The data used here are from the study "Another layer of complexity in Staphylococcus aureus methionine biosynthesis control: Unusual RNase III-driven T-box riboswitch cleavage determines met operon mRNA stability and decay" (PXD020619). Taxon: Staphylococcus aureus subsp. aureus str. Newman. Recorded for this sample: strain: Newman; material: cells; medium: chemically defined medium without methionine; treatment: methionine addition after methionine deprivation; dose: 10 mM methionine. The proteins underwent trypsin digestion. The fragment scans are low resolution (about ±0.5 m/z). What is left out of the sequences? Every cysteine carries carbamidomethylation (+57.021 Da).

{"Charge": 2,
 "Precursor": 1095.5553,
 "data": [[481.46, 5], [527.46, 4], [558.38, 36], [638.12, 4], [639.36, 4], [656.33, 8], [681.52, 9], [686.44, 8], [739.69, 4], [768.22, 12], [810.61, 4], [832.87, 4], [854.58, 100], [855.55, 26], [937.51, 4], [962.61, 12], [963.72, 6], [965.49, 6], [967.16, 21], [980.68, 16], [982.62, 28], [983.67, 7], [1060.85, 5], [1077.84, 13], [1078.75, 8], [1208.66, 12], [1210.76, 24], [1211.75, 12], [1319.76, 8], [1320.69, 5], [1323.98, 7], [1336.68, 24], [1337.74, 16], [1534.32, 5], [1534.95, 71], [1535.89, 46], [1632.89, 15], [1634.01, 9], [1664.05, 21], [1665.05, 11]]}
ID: EQLGVEPNIDIQPAQPFER(+10)
Estimated probability: 99%
Calculated monoisotopic mass: 2189.0992 Da; Precursor mass error: -1.4 ppm; Bonds covered: 9 of 18; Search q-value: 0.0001; Source protein: NAD dependent epimerase/dehydratase family protein (NWMN_2341, A0A0H3KIN8); Position in protein: 238-256; Species: Staphylococcus aureus
Assigned peaks:
854.58: y7
1534.95: y13
1535.89: y13+i
558.38: y4
982.62: y8
855.55: y7+i
1210.76: y10
1336.68: b12
1664.05: y14
967.16: y17²⁺
1337.74: b12+i
980.68: b9
1632.89: b15
768.22: y13²⁺
962.61: b9-H2O
1208.66: b11
1211.75: y10+i
1665.05: y14+i
1634.01: b15+i
1319.76: b12-NH3
656.33: b6
686.44: y5
1323.98: y11
983.67: y8+i
965.49: y8-NH3
1320.69: b12-NH3+i
832.87: y14²⁺
639.36: b6-NH3
527.46: b5